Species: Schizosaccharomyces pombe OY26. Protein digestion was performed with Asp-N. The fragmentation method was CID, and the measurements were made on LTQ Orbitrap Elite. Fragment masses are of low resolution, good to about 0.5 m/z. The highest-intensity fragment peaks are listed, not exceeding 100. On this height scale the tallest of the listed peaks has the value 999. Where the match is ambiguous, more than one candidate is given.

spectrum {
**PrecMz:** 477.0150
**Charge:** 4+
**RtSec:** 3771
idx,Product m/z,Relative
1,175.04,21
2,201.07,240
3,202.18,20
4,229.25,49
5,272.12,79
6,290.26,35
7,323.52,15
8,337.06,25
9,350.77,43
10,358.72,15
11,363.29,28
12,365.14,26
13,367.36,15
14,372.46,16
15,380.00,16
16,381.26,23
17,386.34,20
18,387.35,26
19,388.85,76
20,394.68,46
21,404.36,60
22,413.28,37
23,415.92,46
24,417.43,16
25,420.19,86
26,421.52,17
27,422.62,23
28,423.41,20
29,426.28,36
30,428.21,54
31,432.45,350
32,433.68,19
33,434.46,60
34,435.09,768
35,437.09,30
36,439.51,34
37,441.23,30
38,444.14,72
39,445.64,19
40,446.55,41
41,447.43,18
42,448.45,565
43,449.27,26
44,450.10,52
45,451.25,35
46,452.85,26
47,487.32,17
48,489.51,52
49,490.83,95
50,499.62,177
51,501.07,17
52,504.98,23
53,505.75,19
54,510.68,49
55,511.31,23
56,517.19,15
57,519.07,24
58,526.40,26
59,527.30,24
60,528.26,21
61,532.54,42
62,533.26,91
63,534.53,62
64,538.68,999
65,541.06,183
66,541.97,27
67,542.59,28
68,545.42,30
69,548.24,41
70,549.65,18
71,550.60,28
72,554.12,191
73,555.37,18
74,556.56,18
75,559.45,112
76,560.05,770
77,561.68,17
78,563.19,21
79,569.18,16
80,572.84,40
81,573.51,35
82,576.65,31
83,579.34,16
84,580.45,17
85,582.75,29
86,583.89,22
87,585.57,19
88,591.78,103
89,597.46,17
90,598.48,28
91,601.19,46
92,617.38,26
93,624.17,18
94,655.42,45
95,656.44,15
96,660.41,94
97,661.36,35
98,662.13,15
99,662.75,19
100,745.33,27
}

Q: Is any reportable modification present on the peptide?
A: Yes, report oxidation on M7.

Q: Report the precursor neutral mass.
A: 1904.031 Da, where the mass equals 4 times (m/z − 1.00728).

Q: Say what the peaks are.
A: 175.04: y1 +R, 387.35: y3 +VL, 435.09: y7++, 499.62: y8++ +E, 560.05: y13+++, 229.25: b2 +DL, 660.41: b5 +FRK, 201.07: a2, 661.36: b5 13C

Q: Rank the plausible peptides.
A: DLFRKTM(+15.99)EPVERVLR
Certainty: 0.99

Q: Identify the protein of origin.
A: Probable heat shock protein ssa2 (ssa2, O59855), residues 306 to 320.